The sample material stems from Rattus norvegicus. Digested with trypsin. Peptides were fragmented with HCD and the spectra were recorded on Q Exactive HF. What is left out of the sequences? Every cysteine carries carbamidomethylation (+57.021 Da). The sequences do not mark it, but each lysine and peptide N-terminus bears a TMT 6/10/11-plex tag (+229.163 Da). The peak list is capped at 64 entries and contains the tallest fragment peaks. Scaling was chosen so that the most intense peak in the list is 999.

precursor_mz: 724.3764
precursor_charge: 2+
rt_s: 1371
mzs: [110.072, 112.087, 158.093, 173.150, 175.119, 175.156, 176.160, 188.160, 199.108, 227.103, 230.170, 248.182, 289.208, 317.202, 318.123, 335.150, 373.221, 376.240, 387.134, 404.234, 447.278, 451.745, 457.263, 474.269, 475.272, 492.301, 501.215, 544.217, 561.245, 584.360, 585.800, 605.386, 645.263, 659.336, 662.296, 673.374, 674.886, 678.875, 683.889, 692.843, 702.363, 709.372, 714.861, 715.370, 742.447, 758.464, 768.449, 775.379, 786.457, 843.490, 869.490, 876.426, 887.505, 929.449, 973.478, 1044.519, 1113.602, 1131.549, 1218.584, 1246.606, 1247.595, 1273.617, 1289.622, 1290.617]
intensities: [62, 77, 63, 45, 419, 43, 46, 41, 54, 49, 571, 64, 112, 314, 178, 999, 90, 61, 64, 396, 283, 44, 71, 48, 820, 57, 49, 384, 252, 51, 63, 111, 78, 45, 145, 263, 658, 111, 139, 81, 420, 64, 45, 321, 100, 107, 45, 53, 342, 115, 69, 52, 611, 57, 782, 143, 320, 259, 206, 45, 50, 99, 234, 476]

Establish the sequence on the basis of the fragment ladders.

The precursor at m/z 724.3764 with charge 2+ has a neutral mass of 1446.738 Da.

We read the y series from the C-terminus, starting from water plus a proton (19.018):
y1 175.119: +156.101 = R
y2 335.150: +160.031 = C(+57.02)
y4 561.245: +226.095 = a gap (could be E + P, in either order)
y5 662.296: +101.051 = T
y6 775.379: +113.083 = L/I
y7 876.426: +101.047 = T
y8 973.478: +97.052 = P
y9 1044.519: +71.041 = A
y10 1131.549: +87.030 = S
Step from the last y ion to MH+: 316.20 = S with the terminal +229.16

b ladder (N-terminus first), start = proton (1.007):
b1 317.202: +316.195 = S with the terminal +229.16
b2 404.234: +87.032 = S
b3 475.272: +71.038 = A
b5 673.374: +198.102 = a gap (could be P + T, in either order)
b6 786.457: +113.083 = L/I
b7 887.505: +101.048 = T
b9 1113.602: +226.097 = a gap (could be E + P, in either order)
Spacing between the final b ion and MH+ minus water: 316.13 = a gap (could be C(+57.02) + R, in either order)

Result: SSAPTLT<gap 226.097>CR, incomplete where a mass is shown. L is written for L/I.

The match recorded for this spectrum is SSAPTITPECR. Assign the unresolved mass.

226.097: PE, 226.095 by calculation
Total: 1446.734 Da calculated, 1446.738 Da from the precursor.

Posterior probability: 0.99
Annotation:
112.087 immonium R-NH3
158.093 y1-NH3
175.119 y1
199.108 internal-PT
227.103 internal-PE
230.170 intact tag
289.208 a1
317.202 b1
318.123 y2-NH3
335.150 y2
376.240 a2
387.134 internal-PEC
404.234 b2
447.278 a3
457.263 b3-H2O
475.272 b3
544.217 y4-NH3
561.245 y4
645.263 y5-NH3
662.296 y5
673.374 b5
715.370 precursor-H2O^2
758.464 a6
768.449 b6-H2O
775.379 y6
786.457 b6
869.490 b7-H2O
876.426 y7
887.505 b7
973.478 y8
1044.519 y9
1113.602 b9
1131.549 y10